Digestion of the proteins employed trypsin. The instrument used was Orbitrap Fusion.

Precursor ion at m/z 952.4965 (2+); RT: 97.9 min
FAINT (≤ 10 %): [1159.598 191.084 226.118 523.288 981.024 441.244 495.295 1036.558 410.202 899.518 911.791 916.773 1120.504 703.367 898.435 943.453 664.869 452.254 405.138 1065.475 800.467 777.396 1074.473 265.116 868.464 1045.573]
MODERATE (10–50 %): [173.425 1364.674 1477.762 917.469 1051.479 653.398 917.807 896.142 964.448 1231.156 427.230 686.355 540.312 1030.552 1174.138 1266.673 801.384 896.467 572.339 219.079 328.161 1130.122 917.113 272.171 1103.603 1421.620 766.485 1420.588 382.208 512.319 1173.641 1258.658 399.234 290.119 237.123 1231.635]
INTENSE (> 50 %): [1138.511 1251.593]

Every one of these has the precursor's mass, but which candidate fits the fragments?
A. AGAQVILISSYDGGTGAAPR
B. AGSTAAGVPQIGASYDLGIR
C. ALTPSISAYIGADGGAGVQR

The peptide is AGAQVILISSYDGGTGAAPR (A). Ion types: b and y; matched: 15 for A, 0 for B and 0 for C.

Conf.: secure
What each peak is:
- y2 +PR, 272.17
- y8, 686.36
- y9 +D, 801.38
- y10 +Y, 964.45
- y11 +S, 1051.48
- y12 +S, 1138.51
- y13 +I, 1251.59
- y14 +L, 1364.67
- y15 +I, 1477.76
- b4, 328.16
- b5 +V, 427.23
- b6 +I, 540.31
- b7 +L, 653.40
- b8 +I, 766.49
- b11 +SSY, 1103.60
- y12-H2O, 1120.50
- b5-NH3, 410.20
- b6-NH3, 523.29
- a5, 399.23
- a6, 512.32